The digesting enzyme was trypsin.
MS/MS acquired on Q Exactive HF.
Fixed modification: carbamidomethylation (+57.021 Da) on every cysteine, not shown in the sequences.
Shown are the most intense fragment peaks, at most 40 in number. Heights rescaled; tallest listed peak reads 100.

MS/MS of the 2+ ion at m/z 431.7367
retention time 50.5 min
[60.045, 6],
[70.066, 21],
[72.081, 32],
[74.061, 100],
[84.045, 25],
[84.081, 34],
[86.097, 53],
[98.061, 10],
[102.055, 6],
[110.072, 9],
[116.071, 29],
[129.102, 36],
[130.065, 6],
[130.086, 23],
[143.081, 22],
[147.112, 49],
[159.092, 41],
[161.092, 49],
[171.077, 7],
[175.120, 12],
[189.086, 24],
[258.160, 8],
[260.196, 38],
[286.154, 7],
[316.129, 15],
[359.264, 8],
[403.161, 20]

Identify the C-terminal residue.
K, lysine.

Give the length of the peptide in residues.
Its length is 7 residues.

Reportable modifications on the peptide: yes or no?
No.

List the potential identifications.
TSEWVLK (98%)

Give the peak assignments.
[(147.112, "y1"), (260.196, "y2"), (359.264, "y3"), (189.086, "b2"), (129.102, "y1-H2O"), (130.086, "y1-NH3"), (171.077, "b2-H2O"), (74.061, "a1"), (161.092, "a2"), (258.160, "internal WV-CO"), (286.154, "internal WV"), (316.129, "internal EW"), (403.161, "internal SEW"), (60.045, "imm. S"), (72.081, "imm. V"), (84.045, "imm. E-H2O"), (84.081, "imm. K-NH3"), (86.097, "imm. L/I"), (102.055, "imm. E"), (159.092, "imm. W")]

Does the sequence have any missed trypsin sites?
No, none.